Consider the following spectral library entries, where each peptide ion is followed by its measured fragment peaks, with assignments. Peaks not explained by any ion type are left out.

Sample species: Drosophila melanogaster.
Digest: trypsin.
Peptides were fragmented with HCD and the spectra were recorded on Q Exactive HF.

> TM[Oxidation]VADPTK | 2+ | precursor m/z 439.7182
70.0657 21 imm. P
72.0815 26 imm. V
74.0606 22 a1
84.0815 36 imm. K-NH3
129.1027 21 y1-H2O
130.0867 16 y1-NH3
147.1127 38 y1
185.0926 23 b2-CH4SO
230.1510 3 y2-H2O
231.0792 4 b2-H2O
248.1608 14 y2
249.0907 38 b2
286.1386 4 internal VAD
327.2019 11 y3-H2O
345.2133 100 y3
348.1585 9 b3
460.2412 8 y4
470.2239 12 b5-CH4SO
531.2793 19 y5
630.3442 24 y6
Confidence in the match: 99%

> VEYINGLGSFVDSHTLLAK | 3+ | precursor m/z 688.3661
143.1176 7 internal GL-CO
147.1131 12 y1
171.1111 3 internal GL
172.0708 15 internal NG
201.1233 78 a2
218.1496 21 y2
228.1349 4 internal IN
229.1181 100 b2
240.1351 4 internal LGS-H2O
249.1601 56 internal YI-CO
258.1451 4 internal LGS
265.1182 6 internal EY-CO
277.1530 7 internal YI
285.1552 25 internal ING
293.1152 8 internal EY
331.2342 8 y3
392.1804 36 b3
444.3179 4 y4
448.2205 12 internal YING
545.3654 7 y5
637.8411 16 y12²⁺
682.4235 5 y6
694.3840 4 y13²⁺
769.4536 14 y7
771.3999 5 b7-H2O
779.9207 6 y15²⁺
884.4840 44 y8
983.5588 27 y9
1130.6202 23 y10
1217.6573 17 y11
1256.6647 6 y12-H2O
1274.6735 56 y12
1387.7578 7 y13
1444.7844 6 y14
Confidence in the match: 99%